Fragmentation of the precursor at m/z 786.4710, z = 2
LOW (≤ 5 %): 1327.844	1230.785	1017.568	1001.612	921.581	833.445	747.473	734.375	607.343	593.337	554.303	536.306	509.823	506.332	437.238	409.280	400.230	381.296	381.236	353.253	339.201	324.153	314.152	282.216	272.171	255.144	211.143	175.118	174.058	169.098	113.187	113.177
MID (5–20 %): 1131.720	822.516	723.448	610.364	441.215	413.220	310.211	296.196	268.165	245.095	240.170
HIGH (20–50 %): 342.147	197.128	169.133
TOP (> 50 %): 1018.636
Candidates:
1) [Acetyl]-MAPVLPVVLPLQPR (confidence 99%)
Intensity explained: 91%
Cleavages seen: 12 of 13
Protein: Rod outer segment membrane protein 1 (Rom1, P32958)
Location: 1-14
Protein's organism: Mus musculus
Precursor neutral mass: 1570.927 Da
Peaks accounted for: 1018.64 = y9, 197.13 = PV internal, 169.13 = PV-CO internal, 342.15 = b3, 610.36 = y5, 441.22 = b4, 310.21 = PVL internal, 822.52 = y7, 723.45 = y6, 1131.72 = y10, 268.17 = APV internal, 296.20 = PVV internal, 413.22 = a4, 245.10 = b2, 272.17 = y2, 339.20 = PLQ internal, 921.58 = y8, 174.06 = b1, 409.28 = VLPV internal, 593.34 = y5-NH3, 1230.79 = y11, 169.10 = AP internal, 1327.84 = y12, 554.30 = b5, 314.15 = a3, 211.14 = LP internal, 255.14 = y2-NH3, 1001.61 = y9-NH3, 506.33 = PVLPV internal, 175.12 = y1, 400.23 = y3, 509.82 = y9²⁺

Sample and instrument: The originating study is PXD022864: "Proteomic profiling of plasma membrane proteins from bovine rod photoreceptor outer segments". The study's record names Bos taurus and Mus musculus. Proteins digested with trypsin/LysC on paramagnetic beads; retinal sections dissolved in SDS/Tris; C18 trap and HSS T3 column, 90 min gradient; Q Exactive HF DDA, positive mode. Conditions of this sample: material: retina serial section; section number: 2. Digest: trypsin. The spectra come from Q Exactive HF, and fragmentation was by HCD.